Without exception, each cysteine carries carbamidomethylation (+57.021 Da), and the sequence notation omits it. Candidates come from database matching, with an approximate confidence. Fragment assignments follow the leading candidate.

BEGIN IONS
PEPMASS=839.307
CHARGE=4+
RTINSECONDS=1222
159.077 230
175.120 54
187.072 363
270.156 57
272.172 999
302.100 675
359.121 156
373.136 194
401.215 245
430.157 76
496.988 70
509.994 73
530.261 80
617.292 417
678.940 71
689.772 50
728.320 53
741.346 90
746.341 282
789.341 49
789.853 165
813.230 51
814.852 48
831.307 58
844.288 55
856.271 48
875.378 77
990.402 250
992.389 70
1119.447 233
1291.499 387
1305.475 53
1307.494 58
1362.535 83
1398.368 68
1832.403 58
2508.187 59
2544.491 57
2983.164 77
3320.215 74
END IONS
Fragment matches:
175.120  y(1) +R
272.172  y(2) +P
401.215  y(3) +E
530.261  y(4) +E
617.292  y(5) +S
746.341  y(6) +E
875.378  y(7) +E
990.402  y(8) +D
1119.447  y(9) +E
1291.499  y(11) +GD
1362.535  y(12) +A
187.072  b(2) +DA
728.320  y(6)-H2O
159.077  a(2)
302.100  internal EDG
359.121  internal DAGD
373.136  internal DGEA
Putative peptide: DAEDEDCEDGEAAGARDADAGDEDEESEEPR (confidence 0.90)
Modified residues: only the fixed ones; Theoretical neutral mass: 3353.2142 Da; Matched intensity: 76%; Bonds covered: 12 of 30; Source protein: Opioid growth factor receptor (OGFR, Q9NZT2); Position in protein: 19-49; Species: Homo sapiens; Measured neutral mass: 3353.199 Da; Residues whose order the peaks leave open: D1-A2, E3-D19, G21-D22

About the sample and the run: Material from Homo sapiens was analysed. Fragmented using HCD.